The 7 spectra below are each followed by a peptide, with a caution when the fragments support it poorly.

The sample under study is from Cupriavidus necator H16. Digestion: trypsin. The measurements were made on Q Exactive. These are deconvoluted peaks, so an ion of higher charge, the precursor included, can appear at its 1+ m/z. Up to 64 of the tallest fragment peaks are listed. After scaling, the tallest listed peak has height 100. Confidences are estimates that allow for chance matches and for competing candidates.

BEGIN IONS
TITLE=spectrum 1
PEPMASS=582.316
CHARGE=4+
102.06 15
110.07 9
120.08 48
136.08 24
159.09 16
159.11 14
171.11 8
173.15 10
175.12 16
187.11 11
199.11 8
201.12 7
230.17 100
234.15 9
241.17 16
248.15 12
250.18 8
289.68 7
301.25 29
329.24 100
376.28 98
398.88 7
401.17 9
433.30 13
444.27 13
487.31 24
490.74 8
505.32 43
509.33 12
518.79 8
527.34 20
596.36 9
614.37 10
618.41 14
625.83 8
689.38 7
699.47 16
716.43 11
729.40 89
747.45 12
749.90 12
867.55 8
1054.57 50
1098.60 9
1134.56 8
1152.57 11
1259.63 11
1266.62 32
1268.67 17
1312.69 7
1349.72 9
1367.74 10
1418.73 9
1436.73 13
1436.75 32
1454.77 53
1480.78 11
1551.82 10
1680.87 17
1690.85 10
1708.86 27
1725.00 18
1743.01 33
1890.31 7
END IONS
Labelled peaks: 376.28 -> y1 +K(+229.16), 505.32 -> y2 +E, 618.41 -> y3 +L, 747.45 -> y4 +E, 1312.69 -> y9, 749.90 -> y11²⁺ +SV, 329.24 -> b1 +(+229.16)-V, 527.34 -> b3 +PT, 614.37 -> b4 +S, 729.40 -> b5 +D, 1266.62 -> b10, 1708.86 -> b14, 487.31 -> y2-H2O, 1480.78 -> y11-H2O, 509.33 -> b3-H2O, 596.36 -> b4-H2O, 1690.85 -> b14-H2O, 301.25 -> a1, 1680.87 -> a14, 159.11 -> int(VS-CO), 171.11 -> int(PT-CO), 187.11 -> int(VS), 199.11 -> int(PT), 201.12 -> int(TV), 401.17 -> int(PTSD), 102.06 -> immonium E, 230.17 -> tag ion
Best hit: (+229.16)-VPTSDVSVVDLTVELEK(+229.16) + a calcium ion in place of two protons (+37.947 Da) (site open)
Certainty: 0.90

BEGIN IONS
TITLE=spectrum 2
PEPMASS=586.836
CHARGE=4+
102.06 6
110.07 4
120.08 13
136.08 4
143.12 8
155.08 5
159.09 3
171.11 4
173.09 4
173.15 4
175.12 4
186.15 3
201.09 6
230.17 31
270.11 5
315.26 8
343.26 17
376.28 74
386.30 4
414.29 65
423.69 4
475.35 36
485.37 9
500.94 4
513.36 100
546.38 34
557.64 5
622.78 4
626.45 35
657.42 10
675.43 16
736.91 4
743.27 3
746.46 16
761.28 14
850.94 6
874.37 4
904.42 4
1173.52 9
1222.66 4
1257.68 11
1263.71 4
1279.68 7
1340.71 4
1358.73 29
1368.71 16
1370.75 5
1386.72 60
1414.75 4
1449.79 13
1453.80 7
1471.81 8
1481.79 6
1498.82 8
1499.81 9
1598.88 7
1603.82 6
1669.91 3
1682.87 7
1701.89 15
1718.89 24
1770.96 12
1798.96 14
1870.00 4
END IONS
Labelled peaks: 376.28 -> y1 +K(+229.16), 475.35 -> y2 +V, 546.38 -> y3 +A, 675.43 -> y4 +E, 746.46 -> y5 +A, 1222.66 -> y9, 1279.68 -> y10 +G, 1449.79 -> y12 +GI, 1718.89 -> y15 +PGD, 343.26 -> b1 +(+229.16)-I, 414.29 -> b2 +A, 513.36 -> b3 +V, 626.45 -> b4 +L, 1386.72 -> b12, 1499.81 -> b13 +I, 1598.88 -> b14 +V, 1669.91 -> b15 +A, 1798.96 -> b16 +E, 1870.00 -> b17 +A, 657.42 -> y4-H2O, 1603.82 -> y14-H2O, 850.94 -> y15-H2O²⁺, 1368.71 -> b12-H2O, 1481.79 -> b13-H2O, 315.26 -> a1, 386.30 -> a2, 485.37 -> a3, 1358.73 -> a12, 1471.81 -> a13, 1770.96 -> a16, 143.12 -> int(AV-CO), 155.08 -> int(PG), 171.11 -> int(AV), 173.09 -> int(AE-CO), 201.09 -> int(AE), 270.11 -> int(PGD), 102.06 -> immonium E, 230.17 -> tag ion
Best hit: (+229.16)-IAVLPGDGIGPEIVAEAVK(+229.16) and a calcium ion in place of two protons (+37.947 Da), position not fixed by the fragments
Certainty: 0.90

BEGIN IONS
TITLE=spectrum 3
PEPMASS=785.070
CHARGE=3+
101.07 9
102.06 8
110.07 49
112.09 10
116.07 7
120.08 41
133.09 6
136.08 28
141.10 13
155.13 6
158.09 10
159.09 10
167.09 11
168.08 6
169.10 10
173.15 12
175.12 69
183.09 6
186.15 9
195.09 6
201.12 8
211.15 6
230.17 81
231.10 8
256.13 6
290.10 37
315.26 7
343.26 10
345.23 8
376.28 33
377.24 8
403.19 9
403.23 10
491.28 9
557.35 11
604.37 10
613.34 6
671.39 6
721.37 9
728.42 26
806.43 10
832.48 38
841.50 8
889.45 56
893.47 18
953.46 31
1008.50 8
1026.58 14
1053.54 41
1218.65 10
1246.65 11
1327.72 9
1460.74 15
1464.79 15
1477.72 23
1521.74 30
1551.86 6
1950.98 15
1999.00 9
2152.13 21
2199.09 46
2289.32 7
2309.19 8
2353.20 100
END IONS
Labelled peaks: -
Best hit: none found

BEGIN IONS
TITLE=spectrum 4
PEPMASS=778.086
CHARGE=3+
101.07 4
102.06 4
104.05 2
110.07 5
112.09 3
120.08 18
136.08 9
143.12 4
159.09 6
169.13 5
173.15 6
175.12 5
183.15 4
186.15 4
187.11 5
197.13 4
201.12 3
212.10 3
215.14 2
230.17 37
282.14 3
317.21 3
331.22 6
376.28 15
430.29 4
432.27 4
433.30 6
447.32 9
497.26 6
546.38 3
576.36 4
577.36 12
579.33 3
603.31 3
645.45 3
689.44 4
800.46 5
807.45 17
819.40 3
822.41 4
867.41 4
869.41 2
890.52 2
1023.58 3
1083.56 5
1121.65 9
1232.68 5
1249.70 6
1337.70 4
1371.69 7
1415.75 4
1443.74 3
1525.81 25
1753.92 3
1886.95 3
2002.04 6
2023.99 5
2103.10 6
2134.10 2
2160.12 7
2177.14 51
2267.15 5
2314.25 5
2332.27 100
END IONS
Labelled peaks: -
Best hit: not identified

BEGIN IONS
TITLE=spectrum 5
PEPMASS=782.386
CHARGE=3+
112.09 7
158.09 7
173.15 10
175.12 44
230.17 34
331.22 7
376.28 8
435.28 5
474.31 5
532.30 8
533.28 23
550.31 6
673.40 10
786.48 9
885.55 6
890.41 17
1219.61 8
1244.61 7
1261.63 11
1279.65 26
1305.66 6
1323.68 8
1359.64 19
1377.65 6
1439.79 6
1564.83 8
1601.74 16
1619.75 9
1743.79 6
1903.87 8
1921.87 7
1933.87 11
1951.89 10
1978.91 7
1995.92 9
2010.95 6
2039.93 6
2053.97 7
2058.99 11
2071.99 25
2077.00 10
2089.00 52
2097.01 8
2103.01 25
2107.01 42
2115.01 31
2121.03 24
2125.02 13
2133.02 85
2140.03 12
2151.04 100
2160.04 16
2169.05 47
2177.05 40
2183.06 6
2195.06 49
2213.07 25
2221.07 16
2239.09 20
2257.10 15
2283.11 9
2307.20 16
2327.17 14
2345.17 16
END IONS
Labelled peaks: 175.12 -> y1 +R, 474.31 -> y4 +SIV, 673.40 -> y6 +AQ, 786.48 -> y7 +L, 885.55 -> y8 +V, 331.22 -> b1 +(+229.16)-T, 533.28 -> b3 +SD, 1743.79 -> b16, 2071.99 -> b19 +QSI, 158.09 -> y1-NH3, 2053.97 -> b19-H2O, 2345.17 -> precursor, 112.09 -> immonium R-NH3, 230.17 -> tag ion
Best hit: (+229.16)-TSDNAGDGTTTATVLAQSIVR plus a calcium ion in place of two protons (+37.947 Da), site not determined
Certainty: 0.40

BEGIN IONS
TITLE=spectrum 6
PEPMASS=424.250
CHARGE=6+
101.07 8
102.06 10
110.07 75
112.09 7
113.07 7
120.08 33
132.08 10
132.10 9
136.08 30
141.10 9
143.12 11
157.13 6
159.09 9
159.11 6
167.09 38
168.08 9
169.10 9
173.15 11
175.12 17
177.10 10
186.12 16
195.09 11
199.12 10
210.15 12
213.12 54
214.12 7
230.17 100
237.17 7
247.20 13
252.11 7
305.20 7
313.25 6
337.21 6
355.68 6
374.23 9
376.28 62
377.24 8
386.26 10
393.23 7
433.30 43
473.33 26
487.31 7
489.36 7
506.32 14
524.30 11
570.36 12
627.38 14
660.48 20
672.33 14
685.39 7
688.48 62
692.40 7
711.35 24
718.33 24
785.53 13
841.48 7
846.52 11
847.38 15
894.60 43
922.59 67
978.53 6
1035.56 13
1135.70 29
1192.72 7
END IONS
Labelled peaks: 376.28 -> y1 +K(+229.16), 433.30 -> y2 +G, 627.38 -> y3 +H(+57.02), 841.48 -> y5 +VD, 978.53 -> y6 +H, 1035.56 -> y7 +G, 688.48 -> b2 +(+229.16)-TK(+229.16), 785.53 -> b3 +P, 922.59 -> b4 +H, 1135.70 -> b6 +VN, 660.48 -> a2, 894.60 -> a4, 110.07 -> immonium H, 230.17 -> tag ion
Best hit: (+229.16)-TK(+229.16)PHVNVGTIGHVDH(+57.02)GK(+229.16)
Certainty: 0.45
Could also be: (+229.16)-TK(+229.16)PHVNVGTIGH(+57.02)VDHGK(+229.16) (0.20)
The site of the modification is ambiguous.

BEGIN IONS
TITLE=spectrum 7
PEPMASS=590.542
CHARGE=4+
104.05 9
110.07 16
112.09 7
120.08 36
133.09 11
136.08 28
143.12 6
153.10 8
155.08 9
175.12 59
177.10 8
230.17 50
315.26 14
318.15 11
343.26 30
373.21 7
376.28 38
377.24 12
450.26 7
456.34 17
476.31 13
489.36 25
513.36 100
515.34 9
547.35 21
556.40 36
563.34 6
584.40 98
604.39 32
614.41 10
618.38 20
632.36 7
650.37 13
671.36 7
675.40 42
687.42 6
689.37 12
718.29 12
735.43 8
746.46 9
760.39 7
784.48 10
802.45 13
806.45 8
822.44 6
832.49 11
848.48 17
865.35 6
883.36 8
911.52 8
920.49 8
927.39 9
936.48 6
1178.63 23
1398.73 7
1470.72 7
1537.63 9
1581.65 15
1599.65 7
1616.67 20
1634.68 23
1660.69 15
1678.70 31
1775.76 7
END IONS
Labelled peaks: 175.12 -> y1 +R, 760.39 -> y7, 927.39 -> y8 +E(+37.95), 1581.65 -> y14, 1678.70 -> y15 +P, 1775.76 -> y16 +P, 343.26 -> b1 +(+229.16)-L, 456.34 -> b2 +I, 513.36 -> b3 +G, 584.40 -> b4 +A, 1660.69 -> y15-H2O, 315.26 -> a1, 556.40 -> a4, 318.15 -> int(PGY), 112.09 -> immonium R-NH3, 136.08 -> immonium Y, 230.17 -> tag ion
Best hit: (+229.16)-LIGAPPGYVGYDEGGQLTER plus a calcium ion in place of two protons (+37.947 Da), site not determined
Certainty: 0.40